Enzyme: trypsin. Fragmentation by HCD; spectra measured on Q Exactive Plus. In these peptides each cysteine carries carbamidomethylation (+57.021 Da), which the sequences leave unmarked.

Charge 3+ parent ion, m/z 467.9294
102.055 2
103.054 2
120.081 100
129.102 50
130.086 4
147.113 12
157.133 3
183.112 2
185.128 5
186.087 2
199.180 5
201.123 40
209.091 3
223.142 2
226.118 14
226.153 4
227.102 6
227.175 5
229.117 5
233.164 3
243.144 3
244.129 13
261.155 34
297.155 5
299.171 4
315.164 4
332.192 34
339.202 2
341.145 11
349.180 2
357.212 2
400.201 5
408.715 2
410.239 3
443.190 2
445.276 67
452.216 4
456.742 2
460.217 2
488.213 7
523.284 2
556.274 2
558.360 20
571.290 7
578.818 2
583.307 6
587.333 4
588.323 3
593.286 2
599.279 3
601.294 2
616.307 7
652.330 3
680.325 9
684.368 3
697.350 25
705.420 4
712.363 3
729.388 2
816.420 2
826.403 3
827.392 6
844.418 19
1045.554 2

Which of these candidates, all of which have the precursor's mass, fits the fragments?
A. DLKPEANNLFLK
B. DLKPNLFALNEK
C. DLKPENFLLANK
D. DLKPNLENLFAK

Option C.

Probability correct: 99%
Fragment annotation:
* 147.11 = y1
* 261.16 = y2
* 332.19 = y3
* 445.28 = y4
* 223.14 = y4^2+
* 558.36 = y5
* 410.24 = y7^2+
* 523.28 = y9^2+
* 587.33 = y10^2+
* 229.12 = b2
* 357.21 = b3
* 583.31 = b5
* 697.35 = b6
* 349.18 = b6^2+
* 844.42 = b7
* 129.10 = y1-H2O
* 130.09 = y1-NH3
* 243.14 = y2-H2O
* 244.13 = y2-NH3
* 315.16 = y3-NH3
* 578.82 = y10-NH3^2+
* 339.20 = b3-H2O
* 680.33 = b6-NH3
* 826.40 = b7-H2O
* 827.39 = b7-NH3
* 201.12 = a2
* 816.42 = a7
* 157.13 = internal LA-CO
* 185.13 = internal LA
* 186.09 = internal AN
* 199.18 = internal LL-CO
* 209.09 = internal PE-H2O
* 226.15 = internal KP
* 227.10 = internal PE
* 227.18 = internal LL
* 299.17 = internal LAN
* 341.15 = internal PEN
* 488.21 = internal PENF
* 601.29 = internal PENFL
* 102.06 = Imm-E
* 120.08 = Imm-F